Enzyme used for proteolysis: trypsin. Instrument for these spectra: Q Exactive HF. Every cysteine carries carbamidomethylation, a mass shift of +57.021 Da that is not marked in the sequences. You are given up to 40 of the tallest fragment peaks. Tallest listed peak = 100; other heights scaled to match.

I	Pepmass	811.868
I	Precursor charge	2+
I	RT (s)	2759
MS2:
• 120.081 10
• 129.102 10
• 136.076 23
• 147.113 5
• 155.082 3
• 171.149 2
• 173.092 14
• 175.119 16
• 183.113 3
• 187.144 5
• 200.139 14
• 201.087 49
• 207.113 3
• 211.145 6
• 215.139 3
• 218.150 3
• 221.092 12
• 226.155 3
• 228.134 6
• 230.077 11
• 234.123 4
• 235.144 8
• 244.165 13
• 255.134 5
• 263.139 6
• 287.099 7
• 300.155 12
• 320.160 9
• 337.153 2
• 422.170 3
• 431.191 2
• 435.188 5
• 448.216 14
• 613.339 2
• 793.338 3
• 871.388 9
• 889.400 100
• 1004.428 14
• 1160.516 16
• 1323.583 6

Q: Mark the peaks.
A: 175.119 = y(1) +R, 448.216 = y(4) +SGE, 889.400 = y(8), 1004.428 = y(9) +D, 1160.516 = y(11) +GV, 1323.583 = y(12) +Y, 201.087 = b(2) +AE, 300.155 = b(3) +V, 431.191 = y(4)-NH3, 871.388 = y(8)-H2O, 173.092 = a(2), 221.092 = int(YG), 235.144 = int(VY-CO), 263.139 = int(VY), 320.160 = int(VYG), 435.188 = int(YGVD), 136.076 = immonium Y

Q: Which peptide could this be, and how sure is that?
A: AEVYGVDPTNESGER (99%)

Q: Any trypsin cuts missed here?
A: The peptide contains none.